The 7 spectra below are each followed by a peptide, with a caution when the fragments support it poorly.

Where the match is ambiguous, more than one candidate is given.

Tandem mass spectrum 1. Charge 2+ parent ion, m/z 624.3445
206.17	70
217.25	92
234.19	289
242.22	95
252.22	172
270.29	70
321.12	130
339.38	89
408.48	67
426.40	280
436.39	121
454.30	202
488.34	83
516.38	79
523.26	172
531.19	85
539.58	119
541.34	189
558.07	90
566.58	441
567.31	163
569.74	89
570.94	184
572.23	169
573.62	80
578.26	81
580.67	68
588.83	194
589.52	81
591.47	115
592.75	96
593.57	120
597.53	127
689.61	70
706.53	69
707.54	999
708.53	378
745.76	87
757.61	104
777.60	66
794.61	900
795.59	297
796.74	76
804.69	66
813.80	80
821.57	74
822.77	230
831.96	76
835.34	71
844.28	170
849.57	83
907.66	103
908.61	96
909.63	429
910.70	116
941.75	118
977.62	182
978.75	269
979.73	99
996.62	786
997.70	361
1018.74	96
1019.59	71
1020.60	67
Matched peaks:
* 426.40 = y3
* 539.58 = y4
* 707.54 = y6
* 794.61 = y7
* 909.63 = y8
* 996.62 = y9
* 252.22 = b2
* 339.38 = b3
* 454.30 = b4
* 541.34 = b5
* 408.48 = y3-H2O
* 689.61 = y6-H2O
* 777.60 = y7-NH3
* 234.19 = b2-H2O
* 436.39 = b4-H2O
* 523.26 = b5-H2O
* 708.53 = y6 iso1
* 795.59 = y7 iso1
* 910.70 = y8 iso1
* 997.70 = y9 iso1
Peptide: DK(+8.01)SDSPAIQLR(+10.01) (0.99)
Formula: C39[13C]12H88N10[15N]6O19
Neutral mass: 1246.674 Da
Order not fixed by the main ion series: D1-K2, P6-A7, Q9-R11

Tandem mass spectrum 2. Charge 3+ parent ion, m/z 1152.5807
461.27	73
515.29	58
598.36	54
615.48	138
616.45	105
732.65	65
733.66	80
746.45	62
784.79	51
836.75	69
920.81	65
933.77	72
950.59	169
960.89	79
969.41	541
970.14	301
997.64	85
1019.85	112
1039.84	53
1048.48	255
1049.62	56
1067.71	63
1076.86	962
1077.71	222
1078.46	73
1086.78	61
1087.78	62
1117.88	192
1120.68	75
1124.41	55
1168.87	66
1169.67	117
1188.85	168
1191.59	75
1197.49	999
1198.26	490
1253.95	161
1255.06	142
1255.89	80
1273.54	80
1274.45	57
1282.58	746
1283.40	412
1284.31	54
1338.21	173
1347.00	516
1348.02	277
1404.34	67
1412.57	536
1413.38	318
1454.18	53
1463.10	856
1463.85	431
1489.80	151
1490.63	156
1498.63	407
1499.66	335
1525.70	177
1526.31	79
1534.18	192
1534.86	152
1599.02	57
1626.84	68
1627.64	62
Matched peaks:
* 732.65 = y6
* 1086.78 = y10
* 920.81 = y17++
* 969.41 = y18++
* 1019.85 = y19++
* 1048.48 = y20++
* 1076.86 = y21++
* 1168.87 = y23++
* 1197.49 = y24++
* 1282.58 = y26++
* 1347.00 = y27++
* 1412.57 = y28++
* 1463.10 = y29++
* 1498.63 = y30++
* 1534.18 = y31++
* 461.27 = b4
* 950.59 = b9
* 1120.68 = b11
* 1191.59 = b12
* 1067.71 = y21-H2O++
* 515.29 = b5-NH3
* 746.45 = b7-H2O
* 1253.95 = y25++ or b26-H2O++
* 1273.54 = y26-H2O++ or y26-NH3++
Peptide: (+57.02)-FGQAATMEGIGAIGGTPPAFNRPAPGAEFAPNKR (0.60); else something else (0.40)
Neutral mass: 3454.720 Da

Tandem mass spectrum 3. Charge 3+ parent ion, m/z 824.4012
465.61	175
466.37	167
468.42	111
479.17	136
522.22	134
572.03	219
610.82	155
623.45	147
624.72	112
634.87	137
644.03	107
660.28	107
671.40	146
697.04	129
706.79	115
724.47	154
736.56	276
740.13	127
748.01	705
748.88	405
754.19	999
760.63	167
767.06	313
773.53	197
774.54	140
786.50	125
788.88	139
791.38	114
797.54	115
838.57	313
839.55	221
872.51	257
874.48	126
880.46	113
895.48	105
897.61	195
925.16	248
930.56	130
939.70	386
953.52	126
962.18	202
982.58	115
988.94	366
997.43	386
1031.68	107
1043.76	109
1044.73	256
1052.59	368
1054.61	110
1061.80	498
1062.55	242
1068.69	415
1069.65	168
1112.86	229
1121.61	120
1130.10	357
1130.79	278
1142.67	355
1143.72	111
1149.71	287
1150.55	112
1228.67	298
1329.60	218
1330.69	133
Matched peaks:
* 623.45 = y5
* 724.47 = y6
* 838.57 = y7
* 939.70 = y8
* 1068.69 = y9
* 1228.67 = y10
* 1329.60 = y11
* 997.43 = y17++
* 1061.80 = y18++
* 1130.10 = y19++
* 736.56 = b7
* 930.56 = b8
* 1043.76 = b9
* 1142.67 = b10
* 572.03 = b10++
* 767.06 = b13++
* 874.48 = b15++
* 925.16 = b16++
* 953.52 = b17++
* 1069.65 = y9 iso1
* 1143.72 = b10 iso1
* 1330.69 = y11 iso1
Peptide: VLHEAEGH(+57.02)IVTC(+57.02)ETNTGEVYR (0.40); else VLHEAE(+57.02)GHIVTC(+57.02)ETNTGEVYR (0.25); else something else (0.35)
Positional isomers that this scan does not fully resolve.
Neutral mass: 2470.182 Da

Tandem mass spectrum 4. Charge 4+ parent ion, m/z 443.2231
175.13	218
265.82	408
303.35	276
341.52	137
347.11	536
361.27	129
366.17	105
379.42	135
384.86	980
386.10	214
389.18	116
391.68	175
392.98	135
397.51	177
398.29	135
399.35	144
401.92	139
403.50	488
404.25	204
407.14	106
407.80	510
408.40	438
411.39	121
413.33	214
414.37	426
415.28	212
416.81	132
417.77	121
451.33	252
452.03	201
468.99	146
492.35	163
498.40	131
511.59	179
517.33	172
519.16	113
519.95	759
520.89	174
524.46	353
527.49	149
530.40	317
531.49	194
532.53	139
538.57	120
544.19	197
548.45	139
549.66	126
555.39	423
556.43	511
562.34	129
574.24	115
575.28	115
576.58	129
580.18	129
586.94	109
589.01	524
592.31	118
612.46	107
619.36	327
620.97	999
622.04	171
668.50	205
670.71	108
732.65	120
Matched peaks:
* 175.13 = y1
* 303.35 = y2
* 530.40 = y4
* 265.82 = y4++
* 451.33 = y7++
* 347.11 = y8+++
* 576.58 = y9++
* 384.86 = y9+++
* 361.27 = b2
* 619.36 = b4
* 492.35 = b7++
* 556.43 = b8++
* 620.97 = b9++
* 670.71 = b10++
* 414.37 = b9+++ or y3-NH3
* 519.95 = y8++ or y12+++
Peptide: (+57.02)-RM(+15.99)EELHNQEVQKR (0.45); else RM(+15.99)EE(+57.02)LHNQEVQKR (0.10); else RM(+15.99)E(+57.02)ELHNQEVQKR (0.10); else RM(+15.99)EELH(+57.02)NQEVQKR (0.10); else something else (0.25)
Positional isomers that this scan does not fully resolve.
Neutral mass: 1768.863 Da

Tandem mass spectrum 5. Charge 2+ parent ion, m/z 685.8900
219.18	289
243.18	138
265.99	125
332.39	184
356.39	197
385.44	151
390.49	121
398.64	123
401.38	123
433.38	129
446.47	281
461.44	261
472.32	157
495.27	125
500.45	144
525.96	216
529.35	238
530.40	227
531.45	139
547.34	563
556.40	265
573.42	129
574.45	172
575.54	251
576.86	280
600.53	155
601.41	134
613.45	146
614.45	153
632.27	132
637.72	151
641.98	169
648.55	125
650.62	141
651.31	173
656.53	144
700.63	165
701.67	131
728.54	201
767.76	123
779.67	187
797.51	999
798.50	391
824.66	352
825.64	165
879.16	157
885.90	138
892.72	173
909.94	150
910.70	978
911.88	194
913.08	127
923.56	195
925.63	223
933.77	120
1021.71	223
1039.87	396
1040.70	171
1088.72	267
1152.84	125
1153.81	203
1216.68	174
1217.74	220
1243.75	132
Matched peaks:
* 446.47 = y3
* 547.34 = y4
* 797.51 = y6
* 910.70 = y7
* 1039.87 = y8
* 1152.84 = y9
* 650.62 = y10++
* 219.18 = b2
* 332.39 = b3
* 461.44 = b4
* 574.45 = b5
* 824.66 = b7
* 925.63 = b8
* 1088.72 = b9
* 1216.68 = b10
* 529.35 = y4-H2O
* 1021.71 = y8-H2O
* 556.40 = b5-H2O
* 433.38 = a4
* 798.50 = y6 iso1
* 825.64 = b7 iso1
* 911.88 = y7 iso1
* 1040.70 = y8 iso1
Peptide: AFLEILHTYQK(+8.01) (0.99)
Formula: C59[13C]6H99N13[15N]2O17
Neutral mass: 1369.765 Da
Order not fixed by the main ion series: L6-H7

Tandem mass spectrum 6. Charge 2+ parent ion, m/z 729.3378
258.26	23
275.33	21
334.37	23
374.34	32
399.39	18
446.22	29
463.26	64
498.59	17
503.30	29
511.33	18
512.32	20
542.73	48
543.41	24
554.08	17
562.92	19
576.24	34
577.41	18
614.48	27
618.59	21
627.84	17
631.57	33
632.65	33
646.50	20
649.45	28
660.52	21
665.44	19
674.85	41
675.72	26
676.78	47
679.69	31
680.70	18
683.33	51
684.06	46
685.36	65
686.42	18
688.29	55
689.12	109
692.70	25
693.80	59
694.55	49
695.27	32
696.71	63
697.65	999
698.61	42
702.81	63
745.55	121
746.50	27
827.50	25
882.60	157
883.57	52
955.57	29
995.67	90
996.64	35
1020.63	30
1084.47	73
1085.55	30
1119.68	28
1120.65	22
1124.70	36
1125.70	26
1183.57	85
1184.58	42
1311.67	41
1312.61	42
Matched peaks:
* 275.33 = y2
* 374.34 = y3
* 503.30 = y4
* 631.57 = y5
* 745.55 = y6
* 882.60 = y7
* 995.67 = y8
* 1124.70 = y9
* 463.26 = b3
* 576.24 = b4
* 827.50 = b6
* 955.57 = b7
* 1084.47 = b8
* 1183.57 = b9
* 1311.67 = b10
* 258.26 = y2-NH3
* 614.48 = y5-NH3
* 685.36 = a5
* 746.50 = y6 iso1
* 883.57 = y7 iso1
* 996.64 = y8 iso1
* 1085.55 = b8 iso1
* 1125.70 = y9 iso1
* 1184.58 = b9 iso1
* 1312.61 = b10 iso1
Peptide: (+57.02)-M(+15.99)EELHNQEVQK (0.55); else M(+15.99)E(+57.02)ELHNQEVQK (0.15); else something else (0.30)
Positional isomers that this scan does not fully resolve.
Neutral mass: 1456.661 Da

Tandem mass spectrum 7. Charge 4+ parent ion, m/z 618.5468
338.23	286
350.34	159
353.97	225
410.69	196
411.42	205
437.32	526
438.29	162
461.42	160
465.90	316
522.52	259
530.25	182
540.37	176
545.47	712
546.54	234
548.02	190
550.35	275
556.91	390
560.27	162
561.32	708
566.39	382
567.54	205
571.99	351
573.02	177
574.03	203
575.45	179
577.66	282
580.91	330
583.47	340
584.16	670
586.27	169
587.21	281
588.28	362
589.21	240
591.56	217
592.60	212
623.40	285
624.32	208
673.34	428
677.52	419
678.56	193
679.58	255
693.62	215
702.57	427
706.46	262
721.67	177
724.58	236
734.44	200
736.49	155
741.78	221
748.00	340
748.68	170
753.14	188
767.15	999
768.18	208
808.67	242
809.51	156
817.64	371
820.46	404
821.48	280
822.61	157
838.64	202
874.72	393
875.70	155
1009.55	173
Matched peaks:
* 338.23 = y2
* 437.32 = y3
* 566.39 = y4
* 623.40 = y5
* 350.34 = b3
* 550.35 = b5
* 736.49 = b7
* 465.90 = b8++
* 522.52 = b9++
* 571.99 = b10++
* 702.57 = b12++
* 767.15 = b13++
* 817.64 = b14++
* 545.47 = b14+++
* 874.72 = b15++
* 583.47 = b15+++
* 438.29 = y3 iso1
Peptide: VLHEAEGH(+57.02)IVTC(+57.02)ETNTGEVYR (0.45); else VLHEAE(+57.02)GHIVTC(+57.02)ETNTGEVYR (0.10); else (+57.02)-VLHEAEGHIVTC(+57.02)ETNTGEVYR (0.05); else something else (0.40)
Positional isomers that this scan does not fully resolve.
Neutral mass: 2470.158 Da

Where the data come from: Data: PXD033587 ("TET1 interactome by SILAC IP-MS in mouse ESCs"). The sample was taken from Mus musculus. The sample was digested using trypsin. The spectra come from LTQ Orbitrap Velos, and fragmentation was by CID. The fragment scans are low resolution (about ±0.5 m/z).